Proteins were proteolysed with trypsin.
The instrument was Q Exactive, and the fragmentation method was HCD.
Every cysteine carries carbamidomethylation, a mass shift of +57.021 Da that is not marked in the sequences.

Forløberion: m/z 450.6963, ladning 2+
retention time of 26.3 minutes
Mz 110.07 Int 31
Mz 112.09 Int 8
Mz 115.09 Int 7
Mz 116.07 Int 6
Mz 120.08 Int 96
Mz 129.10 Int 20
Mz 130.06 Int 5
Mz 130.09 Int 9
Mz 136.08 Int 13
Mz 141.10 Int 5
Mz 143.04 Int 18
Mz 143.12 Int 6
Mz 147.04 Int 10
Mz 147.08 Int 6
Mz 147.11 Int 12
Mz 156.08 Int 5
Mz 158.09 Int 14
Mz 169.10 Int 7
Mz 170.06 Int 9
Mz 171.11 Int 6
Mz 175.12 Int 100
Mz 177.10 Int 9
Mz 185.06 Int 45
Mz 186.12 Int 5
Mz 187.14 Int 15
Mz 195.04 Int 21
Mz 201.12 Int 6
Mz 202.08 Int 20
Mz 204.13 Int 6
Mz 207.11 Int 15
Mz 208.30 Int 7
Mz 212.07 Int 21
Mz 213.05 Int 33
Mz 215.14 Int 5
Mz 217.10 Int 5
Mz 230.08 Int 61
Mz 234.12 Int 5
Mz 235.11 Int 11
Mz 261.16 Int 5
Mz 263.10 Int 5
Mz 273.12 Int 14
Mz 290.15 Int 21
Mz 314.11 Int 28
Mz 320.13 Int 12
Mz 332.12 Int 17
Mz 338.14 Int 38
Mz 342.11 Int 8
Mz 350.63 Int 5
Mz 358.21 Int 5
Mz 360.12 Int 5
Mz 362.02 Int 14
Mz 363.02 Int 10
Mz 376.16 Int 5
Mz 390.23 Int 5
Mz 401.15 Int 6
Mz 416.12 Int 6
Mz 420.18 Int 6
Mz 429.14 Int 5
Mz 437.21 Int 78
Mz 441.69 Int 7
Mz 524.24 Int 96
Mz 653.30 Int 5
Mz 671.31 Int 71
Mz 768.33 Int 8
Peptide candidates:
1. DNFSFDR: 99%
Precursor mass error: +0.8 ppm
Share of listed intensity explained: 60%
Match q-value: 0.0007
Order not fixed by the main ion series: D1-N2
Ions assigned: 175.12 y1; 290.15 y2; 437.21 y3; 524.24 y4; 671.31 y5; 230.08 b2; 158.09 y1-NH3; 273.12 y2-NH3; 420.18 y3-NH3; 653.30 y5-H2O; 768.33 y6-NH3; 212.07 b2-H2O; 213.05 b2-NH3; 360.12 b3-NH3; 202.08 a2; 441.69 precursor-H2O^2; 207.11 int FS-CO; 217.10 int FS-H2O; 235.11 int FS; 263.10 int FD; 112.09 R-NH3 immonium; 120.08 F immonium